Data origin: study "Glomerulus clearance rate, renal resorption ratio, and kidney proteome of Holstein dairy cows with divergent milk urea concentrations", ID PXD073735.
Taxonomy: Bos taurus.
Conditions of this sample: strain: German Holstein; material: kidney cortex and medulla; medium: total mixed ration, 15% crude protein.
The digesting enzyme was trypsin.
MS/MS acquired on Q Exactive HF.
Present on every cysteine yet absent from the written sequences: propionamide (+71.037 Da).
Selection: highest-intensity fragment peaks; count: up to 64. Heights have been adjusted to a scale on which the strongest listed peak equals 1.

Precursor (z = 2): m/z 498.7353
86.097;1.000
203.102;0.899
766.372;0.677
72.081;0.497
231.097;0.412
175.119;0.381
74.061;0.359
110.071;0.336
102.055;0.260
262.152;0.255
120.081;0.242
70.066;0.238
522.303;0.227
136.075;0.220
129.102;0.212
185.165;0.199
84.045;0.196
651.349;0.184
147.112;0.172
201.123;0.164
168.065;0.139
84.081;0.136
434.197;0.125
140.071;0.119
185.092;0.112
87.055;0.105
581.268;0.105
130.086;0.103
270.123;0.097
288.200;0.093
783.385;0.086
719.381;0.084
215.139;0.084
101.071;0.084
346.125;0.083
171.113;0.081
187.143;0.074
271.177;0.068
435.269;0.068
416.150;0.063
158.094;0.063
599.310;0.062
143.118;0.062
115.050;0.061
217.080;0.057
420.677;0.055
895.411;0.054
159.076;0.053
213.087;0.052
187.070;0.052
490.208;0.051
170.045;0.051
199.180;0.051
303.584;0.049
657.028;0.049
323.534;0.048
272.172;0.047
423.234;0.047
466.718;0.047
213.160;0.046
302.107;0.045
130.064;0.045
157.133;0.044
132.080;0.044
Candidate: TEDESFLR
Est. probability: 99%
Mods: none
Calculated mass: 995.4560 Da
Error: +0.1 ppm
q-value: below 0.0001
Source protein: SURF1-like protein (SURF1, A0AAA9TQL6)
Protein positions: 63-70
Taxon: Bos taurus
Identified fragments: {"74.061": "a1", "84.045": "immonium E-18", "86.097": "immonium L/I", "102.055": "immonium E", "120.081": "immonium F", "158.094": "y1-17", "175.119": "y1", "203.102": "a2", "213.087": "b2-18", "217.080": "ES internal", "231.097": "b2", "271.177": "y2-17", "288.200": "y2", "346.125": "b3", "435.269": "y3", "522.303": "y4", "651.349": "y5", "766.372": "y6", "895.411": "y7"}